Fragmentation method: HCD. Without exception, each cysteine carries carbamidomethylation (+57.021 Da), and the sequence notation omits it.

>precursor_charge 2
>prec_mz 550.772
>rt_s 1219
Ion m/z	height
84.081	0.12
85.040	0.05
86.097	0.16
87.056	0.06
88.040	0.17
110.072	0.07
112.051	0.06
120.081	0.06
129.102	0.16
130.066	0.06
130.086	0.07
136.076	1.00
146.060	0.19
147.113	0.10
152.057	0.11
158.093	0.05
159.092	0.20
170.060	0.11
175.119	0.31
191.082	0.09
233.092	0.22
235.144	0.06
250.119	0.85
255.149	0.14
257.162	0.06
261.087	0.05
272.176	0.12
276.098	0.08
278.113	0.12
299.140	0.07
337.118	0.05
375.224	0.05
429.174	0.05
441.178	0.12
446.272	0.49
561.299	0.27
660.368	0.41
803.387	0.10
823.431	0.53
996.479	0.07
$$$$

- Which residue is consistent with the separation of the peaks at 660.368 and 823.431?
  With a residue mass of 163.063, tyrosine (Y) matches the gap of 163.063.

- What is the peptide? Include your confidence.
  NYYVDTAVR, secure, 99%

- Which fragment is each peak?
  87.056 a1, 88.040 imm D, 136.076 imm Y, 158.093 y1-NH3, 175.119 y1, 250.119 a2, 257.162 y2-NH3, 261.087 b2-NH3, 278.113 b2, 441.178 b3, 446.272 y4, 561.299 y5, 660.368 y6, 823.431 y7

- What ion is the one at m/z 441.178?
  Peak m/z 441.178 -> b3: the first 3 residues (NYY), charge 1+.

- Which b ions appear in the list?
  b2 and b3.